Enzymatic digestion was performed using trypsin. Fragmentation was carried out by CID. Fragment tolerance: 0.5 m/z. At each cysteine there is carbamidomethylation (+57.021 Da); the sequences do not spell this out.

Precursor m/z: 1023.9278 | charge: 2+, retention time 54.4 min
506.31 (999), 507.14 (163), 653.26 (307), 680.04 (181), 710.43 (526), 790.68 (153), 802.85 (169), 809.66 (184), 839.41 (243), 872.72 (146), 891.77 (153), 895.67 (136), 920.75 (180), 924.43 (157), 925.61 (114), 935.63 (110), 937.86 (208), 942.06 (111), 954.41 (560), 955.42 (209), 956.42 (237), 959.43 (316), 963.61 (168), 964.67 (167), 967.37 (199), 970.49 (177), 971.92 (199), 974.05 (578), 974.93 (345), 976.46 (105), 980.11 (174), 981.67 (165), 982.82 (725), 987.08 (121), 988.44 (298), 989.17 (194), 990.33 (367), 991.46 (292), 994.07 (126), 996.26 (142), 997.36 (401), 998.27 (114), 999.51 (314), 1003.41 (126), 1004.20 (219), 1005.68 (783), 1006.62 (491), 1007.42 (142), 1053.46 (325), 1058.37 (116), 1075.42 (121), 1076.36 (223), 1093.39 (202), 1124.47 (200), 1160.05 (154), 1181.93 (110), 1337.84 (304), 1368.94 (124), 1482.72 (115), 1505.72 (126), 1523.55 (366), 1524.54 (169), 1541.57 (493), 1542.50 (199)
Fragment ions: 506.31 y4; 653.26 y5; 710.43 y6; 839.41 y7; 954.41 y8; 1053.46 y9; 1124.47 y10; 1482.72 y13; 937.86 y16++; 988.44 y17++; 1093.39 b10; 1541.57 b14; 1075.42 b10-H2O; 1076.36 b10-NH3; 1523.55 b14-H2O; 507.14 y4 isotope; 955.42 y8 isotope; 1542.50 b14 isotope
Interpretation: ATMTCDENAVDEGFPYAR [confident, 99%]
Mods: only the fixed ones; Elemental formula: C85H127N23O32S2; Calculated monoisotopic mass: 2045.8459 Da; Explained intensity: 36%; Precursor neutral mass: 2045.841 Da; Order not fixed by the main ion series: M3-C5, D6-N8, P15-R18